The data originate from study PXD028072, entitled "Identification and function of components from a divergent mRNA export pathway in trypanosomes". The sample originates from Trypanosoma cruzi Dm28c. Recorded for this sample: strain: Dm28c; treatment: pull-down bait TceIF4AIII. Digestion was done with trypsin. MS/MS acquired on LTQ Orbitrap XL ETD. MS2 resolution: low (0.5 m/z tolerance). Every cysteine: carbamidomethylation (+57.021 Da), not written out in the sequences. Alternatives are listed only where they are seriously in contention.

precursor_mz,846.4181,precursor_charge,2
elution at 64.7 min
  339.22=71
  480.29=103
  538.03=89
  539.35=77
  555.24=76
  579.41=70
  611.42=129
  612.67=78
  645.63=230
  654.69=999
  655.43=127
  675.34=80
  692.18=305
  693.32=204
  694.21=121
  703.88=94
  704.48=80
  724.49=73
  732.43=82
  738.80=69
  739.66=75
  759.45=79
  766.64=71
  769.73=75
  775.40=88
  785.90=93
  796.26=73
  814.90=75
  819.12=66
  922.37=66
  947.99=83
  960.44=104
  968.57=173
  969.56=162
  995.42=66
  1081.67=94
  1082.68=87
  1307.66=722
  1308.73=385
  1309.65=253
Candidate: [+27.9949]-GLSVPELTQQMFDAK
Certainty: 0.55
Not ruled out: GLS[+27.9949]VPELTQQMFDAK, probability 0.30
These differ only in where the modification sits.
Fragment matches (top candidate):
480.29	y4
611.42	y5 or b6
645.63	y11-18(2+)
654.69	y11(2+)
703.88	y12(2+)
724.49	b7
968.57	y8
1081.67	y9 or b10
1307.66	y11
1308.73	y11 isotope